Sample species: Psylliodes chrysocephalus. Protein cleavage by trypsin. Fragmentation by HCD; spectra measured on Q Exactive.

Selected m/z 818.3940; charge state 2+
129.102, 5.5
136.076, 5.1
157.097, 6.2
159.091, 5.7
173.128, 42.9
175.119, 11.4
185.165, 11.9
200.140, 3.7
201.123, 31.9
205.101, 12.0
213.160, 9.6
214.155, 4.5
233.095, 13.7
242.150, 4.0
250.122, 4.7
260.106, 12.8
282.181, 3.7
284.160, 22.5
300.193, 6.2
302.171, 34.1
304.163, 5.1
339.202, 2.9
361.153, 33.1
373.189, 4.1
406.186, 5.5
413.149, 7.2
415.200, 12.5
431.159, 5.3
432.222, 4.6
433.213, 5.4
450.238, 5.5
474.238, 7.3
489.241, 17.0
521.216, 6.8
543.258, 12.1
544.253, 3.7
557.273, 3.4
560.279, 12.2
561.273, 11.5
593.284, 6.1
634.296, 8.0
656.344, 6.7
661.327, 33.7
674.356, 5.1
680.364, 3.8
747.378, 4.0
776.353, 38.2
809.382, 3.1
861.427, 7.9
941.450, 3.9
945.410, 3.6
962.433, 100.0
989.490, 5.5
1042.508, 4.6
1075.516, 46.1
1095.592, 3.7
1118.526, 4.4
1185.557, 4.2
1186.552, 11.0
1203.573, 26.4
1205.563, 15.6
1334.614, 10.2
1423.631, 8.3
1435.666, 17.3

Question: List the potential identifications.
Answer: TVTMQIWDTAGQER
Reliability: 99%

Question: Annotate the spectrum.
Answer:
y8	962.433
y9	1075.516
a2	173.128
y7	776.353
b3	302.171
y6	661.327
internal TMQ	361.153
b2	201.123
y10	1203.573
b3-H2O	284.160
y12	1435.666
y4	489.241
internal TM	233.095
internal MQ	260.106
b4-H2O	415.200
y5	560.279
b5-H2O	543.258
internal TM-CO	205.101
b5	561.273
y1	175.119
b11-H2O	1186.552
y11	1334.614
internal TMQI	474.238
b6-H2O	656.344
y10-H2O^2	593.284
imm. W	159.091
b4	433.213
b6	674.356
y2	304.163
y3	432.222
internal QI-CO	214.155
y10-H2O	1185.557
internal MQI	373.189
internal QI	242.150
y8-NH3	945.410
precursor-H2O^2	809.382